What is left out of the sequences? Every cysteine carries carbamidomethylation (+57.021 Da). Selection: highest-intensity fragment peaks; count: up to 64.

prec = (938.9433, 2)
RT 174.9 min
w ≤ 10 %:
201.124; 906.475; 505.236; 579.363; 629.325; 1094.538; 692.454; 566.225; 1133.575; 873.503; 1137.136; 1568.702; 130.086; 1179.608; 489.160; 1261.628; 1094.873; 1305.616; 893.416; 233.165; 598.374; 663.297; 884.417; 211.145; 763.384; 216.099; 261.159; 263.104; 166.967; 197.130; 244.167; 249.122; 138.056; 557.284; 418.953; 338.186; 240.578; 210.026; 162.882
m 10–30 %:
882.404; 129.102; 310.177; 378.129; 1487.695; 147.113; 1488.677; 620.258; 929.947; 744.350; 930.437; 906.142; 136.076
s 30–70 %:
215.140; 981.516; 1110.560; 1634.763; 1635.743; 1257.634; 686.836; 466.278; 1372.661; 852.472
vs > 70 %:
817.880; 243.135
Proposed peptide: IEFDDFEECLLRYK (99%)
Mods: only the fixed ones
Calculated mass: 1875.8713 Da
Intensity explained: 75%
Bonds covered: 13 of 13
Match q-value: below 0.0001
Species: Mus musculus
Precursor neutral mass: 1875.872 Da
Residues the ladder does not order: none
Peaks accounted for: 147.113 = y1; 310.177 = y2; 466.278 = y3; 579.363 = y4; 692.454 = y5; 852.472 = y6; 981.516 = y7; 1110.560 = y8; 1257.634 = y9; 629.325 = y9++; 1372.661 = y10; 686.836 = y10++; 1487.695 = y11; 744.350 = y11++; 1634.763 = y12; 817.880 = y12++; 882.404 = y13++; 243.135 = b2; 505.236 = b4; 620.258 = b5; 129.102 = y1-H2O; 130.086 = y1-NH3; 215.140 = a2; 929.947 = precursor-H2O++; 930.437 = precursor-NH3++; 263.104 = int FD; 378.129 = int FDD; 136.076 = imm(Y)

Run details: Origin (species): Mus musculus. Sample details: material: primary hepatocytes; genotype: liver-specific Cluh knockout. Peptides were generated by digestion with trypsin. Spectra were acquired by HCD fragmentation; the instrument was Q Exactive.